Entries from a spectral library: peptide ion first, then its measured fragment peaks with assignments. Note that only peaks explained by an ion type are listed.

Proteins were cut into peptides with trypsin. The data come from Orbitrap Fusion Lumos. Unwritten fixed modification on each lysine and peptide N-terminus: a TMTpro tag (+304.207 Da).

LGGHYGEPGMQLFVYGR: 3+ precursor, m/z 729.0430
110.071 44 imm. H
136.075 31 imm. Y
155.081 10 internal PG
221.092 6 internal YG
232.140 5 y2
242.150 3 internal QL
252.109 3 internal GGH
286.122 7 internal PGM
305.214 5 tag ion
335.203 93 b4(2+)
378.176 7 y3-17
389.217 4 internal QLF
390.303 3 a1
395.203 17 y3
414.179 16 internal PGMQ
416.735 15 b5(2+)
418.298 13 b1
445.246 39 b6(2+)
475.319 12 b2
494.271 16 y4
509.767 30 b7(2+)
527.266 8 y9-17(2+)
532.340 100 b3
558.293 6 b8(2+)
584.303 12 y10(2+)
584.803 15 y10(2+) isotope
586.803 9 b9(2+)
641.339 31 y5
641.405 24 a4
652.325 4 b10(2+)
669.399 52 b4
674.333 8 internal PGMQLF
716.351 6 b11(2+)
716.854 7 b11(2+) isotope
754.423 25 y6
772.892 3 b12(2+)
832.462 5 b5
865.459 6 y7-17
882.481 25 y7
889.483 10 b6
990.526 9 a7
1013.523 11 y8
1018.526 17 b7
1070.543 27 y9
1150.573 4 y10-17
1167.595 86 y10
1296.643 7 y11
1335.646 3 y12-18
1336.648 4 y12-18 isotope
1353.662 27 y12
1354.663 31 y12 isotope
1516.711 9 y13
1517.723 11 y13 isotope
Est. probability: 0.99

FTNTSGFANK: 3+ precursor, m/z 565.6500
120.081 100 imm. F
305.214 34 tag ion
451.319 70 y1
452.283 53 b1
535.319 15 b2-18
548.337 21 y2-17
553.330 38 b2
619.373 10 y3-17
636.400 69 y3
639.380 7 a3
667.373 72 b3
837.440 10 b5-18
840.489 16 y5
855.455 15 b5
894.463 26 b6-18
895.448 9 b6-17
912.473 87 b6
Est. probability: 0.99

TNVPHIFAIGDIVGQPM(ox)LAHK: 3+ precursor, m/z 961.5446
207.124 5 internal PH-28
235.119 12 internal PH
245.094 6 internal PM(ox)
294.693 6 y2(2+)
305.214 6 tag ion
358.179 5 internal PM(ox)L
406.263 7 b1
427.245 100 b5(2+)
451.320 35 y1
476.799 32 y6-64(2+)
483.786 41 b6(2+)
508.796 48 y6(2+)
520.304 21 b2
557.321 50 b7(2+)
588.378 60 y2
591.379 19 a3
592.840 80 b8(2+)
601.337 7 y8(2+)
619.372 87 b3
649.382 31 b9(2+)
659.414 34 y3
677.892 8 b10(2+)
735.406 90 b11(2+)
772.498 13 y4
791.943 16 b12(2+)
792.450 21 b12(2+) isotope
841.480 7 b13(2+)
841.984 11 b13(2+) isotope
853.485 25 b5
869.995 8 b14(2+)
934.022 10 b15(2+)
938.577 6 a6
952.587 53 y6-64
966.570 14 b6
1016.585 27 y6
1113.632 6 b7
1137.668 19 y8-64
1184.671 11 b8
1201.674 8 y8
1202.670 9 y8 isotope
1236.738 13 y9-64
1297.760 5 b9
1469.807 8 b11
Est. probability: 0.99